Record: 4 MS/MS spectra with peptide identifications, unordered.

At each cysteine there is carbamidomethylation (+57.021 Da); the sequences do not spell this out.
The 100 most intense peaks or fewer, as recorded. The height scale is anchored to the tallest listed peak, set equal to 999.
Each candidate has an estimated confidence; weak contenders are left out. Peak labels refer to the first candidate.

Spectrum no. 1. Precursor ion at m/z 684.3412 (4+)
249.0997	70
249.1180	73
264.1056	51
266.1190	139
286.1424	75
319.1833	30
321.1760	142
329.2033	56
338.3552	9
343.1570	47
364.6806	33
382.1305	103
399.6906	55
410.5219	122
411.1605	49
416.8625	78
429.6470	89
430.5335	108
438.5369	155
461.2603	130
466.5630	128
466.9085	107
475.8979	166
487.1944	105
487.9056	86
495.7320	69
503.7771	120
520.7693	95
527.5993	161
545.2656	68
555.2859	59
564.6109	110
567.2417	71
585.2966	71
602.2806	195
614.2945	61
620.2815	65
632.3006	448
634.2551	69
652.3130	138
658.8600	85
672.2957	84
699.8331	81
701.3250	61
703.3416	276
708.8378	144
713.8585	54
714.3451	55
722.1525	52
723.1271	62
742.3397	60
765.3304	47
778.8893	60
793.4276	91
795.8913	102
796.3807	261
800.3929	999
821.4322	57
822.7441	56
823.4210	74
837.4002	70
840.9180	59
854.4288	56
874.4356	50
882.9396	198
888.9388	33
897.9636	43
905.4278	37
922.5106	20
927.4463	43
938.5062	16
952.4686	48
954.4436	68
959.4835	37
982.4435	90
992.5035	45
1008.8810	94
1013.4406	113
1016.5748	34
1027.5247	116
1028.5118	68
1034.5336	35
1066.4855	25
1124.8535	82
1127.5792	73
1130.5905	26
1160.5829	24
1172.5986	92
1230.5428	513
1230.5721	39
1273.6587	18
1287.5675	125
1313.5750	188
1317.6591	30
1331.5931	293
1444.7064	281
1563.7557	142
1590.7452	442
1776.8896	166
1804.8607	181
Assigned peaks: {"800.3929": "y_8", "1230.5428": "b_11-NH3", "632.3006": "y_6", "1590.7452": "b_14-H2O", "1331.5931": "b_12-NH3", "703.3416": "y_7", "796.3807": "b_14-NH3²⁺", "882.9396": "b_16²⁺", "1804.8607": "b_17-NH3", "321.1760": "y_3", "1027.5247": "y_11", "1013.4406": "b_9", "795.8913": "b_14-H2O²⁺", "487.9056": "b_13³⁺", "249.0997": "b_2-NH3", "634.2551": "b_6-NH3", "545.2656": "y_5", "614.2945": "y_6-H2O", "555.2859": "y_12-NH3²⁺", "854.4288": "b_15²⁺", "874.4356": "b_16-NH3²⁺", "952.4686": "y_10-H2O", "959.4835": "b_18-NH3²⁺", "1273.6587": "y_13"}
ID: QHQGAEHPQPHTLFVGGLPASSHSSK, very likely, 90%

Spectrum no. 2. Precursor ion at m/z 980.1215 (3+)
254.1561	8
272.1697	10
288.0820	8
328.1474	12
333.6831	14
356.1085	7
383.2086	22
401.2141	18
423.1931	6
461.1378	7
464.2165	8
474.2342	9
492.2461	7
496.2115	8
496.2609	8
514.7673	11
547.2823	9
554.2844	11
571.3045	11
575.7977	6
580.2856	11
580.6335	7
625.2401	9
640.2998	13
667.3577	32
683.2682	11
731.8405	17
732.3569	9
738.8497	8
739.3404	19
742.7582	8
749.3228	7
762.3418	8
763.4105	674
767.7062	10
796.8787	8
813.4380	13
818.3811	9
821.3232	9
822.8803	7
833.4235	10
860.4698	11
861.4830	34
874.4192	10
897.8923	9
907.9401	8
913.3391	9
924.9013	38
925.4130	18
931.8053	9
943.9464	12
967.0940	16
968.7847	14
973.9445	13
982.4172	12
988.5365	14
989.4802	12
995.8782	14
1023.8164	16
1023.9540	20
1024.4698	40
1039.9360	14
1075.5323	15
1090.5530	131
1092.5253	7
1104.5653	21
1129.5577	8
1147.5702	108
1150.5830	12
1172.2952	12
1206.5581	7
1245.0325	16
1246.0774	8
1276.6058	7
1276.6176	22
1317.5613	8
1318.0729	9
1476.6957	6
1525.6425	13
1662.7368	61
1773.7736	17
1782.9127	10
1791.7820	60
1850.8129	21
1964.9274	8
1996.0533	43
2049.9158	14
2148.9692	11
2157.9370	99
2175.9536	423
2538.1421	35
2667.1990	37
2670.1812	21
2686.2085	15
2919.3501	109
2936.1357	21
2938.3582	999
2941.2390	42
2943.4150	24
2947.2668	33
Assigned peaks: {"2938.3582": "precursor", "763.4105": "y_7", "2175.9536": "b_22", "1090.5530": "y_10", "1147.5702": "y_11", "2157.9370": "b_22-H2O", "1662.7368": "b_17", "1791.7820": "b_18", "924.9013": "b_19²⁺", "2667.1990": "b_27", "2538.1421": "b_26", "1276.6176": "y_12", "383.2086": "y_3-H2O", "1023.9540": "b_21²⁺", "401.2141": "y_3", "1773.7736": "b_18-H2O", "731.8405": "y_14²⁺", "1039.9360": "y_19²⁺", "988.5365": "b_11", "333.6831": "y_6²⁺", "860.4698": "b_10", "272.1697": "y_2", "496.2609": "b_6", "1129.5577": "y_11-H2O", "738.8497": "b_15²⁺", "492.2461": "int. PPPAE", "1476.6957": "b_15"}
ID: RPGGAGGPPIQDEDEGEEGPTEPPPAEPR, very likely, 90%

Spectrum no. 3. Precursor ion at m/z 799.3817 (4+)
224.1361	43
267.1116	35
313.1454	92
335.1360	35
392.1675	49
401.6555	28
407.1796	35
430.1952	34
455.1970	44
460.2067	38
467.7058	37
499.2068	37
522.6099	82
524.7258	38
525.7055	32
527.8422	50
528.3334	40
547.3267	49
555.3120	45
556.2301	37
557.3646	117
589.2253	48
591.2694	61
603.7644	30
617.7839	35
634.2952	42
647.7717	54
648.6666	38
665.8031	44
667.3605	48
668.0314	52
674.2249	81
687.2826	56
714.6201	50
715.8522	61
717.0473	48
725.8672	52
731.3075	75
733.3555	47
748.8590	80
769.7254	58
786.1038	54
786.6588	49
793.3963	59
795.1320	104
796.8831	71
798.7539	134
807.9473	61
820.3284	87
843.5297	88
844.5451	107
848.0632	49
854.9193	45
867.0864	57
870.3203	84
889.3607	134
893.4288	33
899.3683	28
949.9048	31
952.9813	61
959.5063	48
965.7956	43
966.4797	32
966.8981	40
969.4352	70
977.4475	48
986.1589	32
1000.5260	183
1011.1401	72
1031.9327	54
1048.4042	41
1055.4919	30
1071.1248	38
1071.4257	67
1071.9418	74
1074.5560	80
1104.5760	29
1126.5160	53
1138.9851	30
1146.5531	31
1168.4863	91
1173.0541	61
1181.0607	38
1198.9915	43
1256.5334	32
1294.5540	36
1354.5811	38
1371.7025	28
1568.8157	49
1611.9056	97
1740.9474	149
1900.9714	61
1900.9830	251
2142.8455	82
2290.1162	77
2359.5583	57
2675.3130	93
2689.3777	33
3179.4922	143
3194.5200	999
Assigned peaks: {"3194.5200": "precursor", "1000.5260": "y_17²⁺", "1740.9474": "y_15", "557.3646": "y_5", "795.1320": "precursor-NH3⁴⁺", "1611.9056": "y_14", "843.5297": "y_8", "2290.1162": "y_19-NH3", "1071.4257": "b_16²⁺", "715.8522": "y_23⁴⁺", "1900.9714": "y_16", "769.7254": "y_19³⁺", "647.7717": "b_10²⁺", "714.6201": "b_16³⁺", "589.2253": "b_9-H2O²⁺", "667.3605": "y_17³⁺", "1048.4042": "b_8", "1294.5540": "b_10", "335.1360": "b_3"}
ID: GNYWHETCFVCENCRQPIGTKPLISK, very likely, 90%

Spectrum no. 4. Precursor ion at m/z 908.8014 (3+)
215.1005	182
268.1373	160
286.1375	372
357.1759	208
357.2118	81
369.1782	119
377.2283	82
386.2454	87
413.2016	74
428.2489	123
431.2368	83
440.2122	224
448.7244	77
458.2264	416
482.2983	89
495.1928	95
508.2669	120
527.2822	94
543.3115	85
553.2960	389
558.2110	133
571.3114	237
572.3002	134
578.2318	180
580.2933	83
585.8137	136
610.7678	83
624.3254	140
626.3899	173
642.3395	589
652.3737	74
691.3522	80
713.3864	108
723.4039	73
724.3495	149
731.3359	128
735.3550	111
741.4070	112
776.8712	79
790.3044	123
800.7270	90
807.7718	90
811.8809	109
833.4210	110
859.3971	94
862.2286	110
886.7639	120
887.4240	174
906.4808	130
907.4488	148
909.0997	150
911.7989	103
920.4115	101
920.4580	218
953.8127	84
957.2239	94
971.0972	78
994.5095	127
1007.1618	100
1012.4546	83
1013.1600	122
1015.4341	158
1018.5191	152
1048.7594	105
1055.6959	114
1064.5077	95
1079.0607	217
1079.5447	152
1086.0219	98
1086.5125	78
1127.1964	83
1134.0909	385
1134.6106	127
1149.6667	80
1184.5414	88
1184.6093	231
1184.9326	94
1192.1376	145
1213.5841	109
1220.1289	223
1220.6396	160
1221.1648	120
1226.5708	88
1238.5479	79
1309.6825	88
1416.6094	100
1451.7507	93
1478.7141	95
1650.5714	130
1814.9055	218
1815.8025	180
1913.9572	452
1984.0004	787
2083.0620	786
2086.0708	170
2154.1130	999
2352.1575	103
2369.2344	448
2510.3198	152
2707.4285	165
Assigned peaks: {"2154.1130": "y_19", "1984.0004": "y_17", "2083.0620": "y_18", "642.3395": "b_7", "458.2264": "b_5", "553.2960": "b_6-H2O", "1134.0909": "y_20²⁺", "286.1375": "b_3", "571.3114": "b_6", "1184.6093": "y_21²⁺", "440.2122": "b_5-H2O", "1220.1289": "y_22²⁺", "357.1759": "b_4", "215.1005": "b_2", "1220.6396": "y_22²⁺ iso1", "2510.3198": "y_23", "624.3254": "b_7-H2O", "906.4808": "y_7-NH3", "741.4070": "b_8", "543.3115": "a_6", "357.2118": "int. AATL", "723.4039": "b_8-H2O"}
ID: DVAATLAVAVSFEAACPQRPSHLWK, very likely, 90%

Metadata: Organism of origin: Homo sapiens. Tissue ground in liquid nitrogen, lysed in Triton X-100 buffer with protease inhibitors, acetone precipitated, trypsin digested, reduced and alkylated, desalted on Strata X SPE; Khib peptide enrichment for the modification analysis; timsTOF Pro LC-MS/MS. Proteolysis was carried out with trypsin. The mass spectrometer was timsTOF Pro. Fragment peaks have been charge-reduced to 1+ wherever their charge could be determined.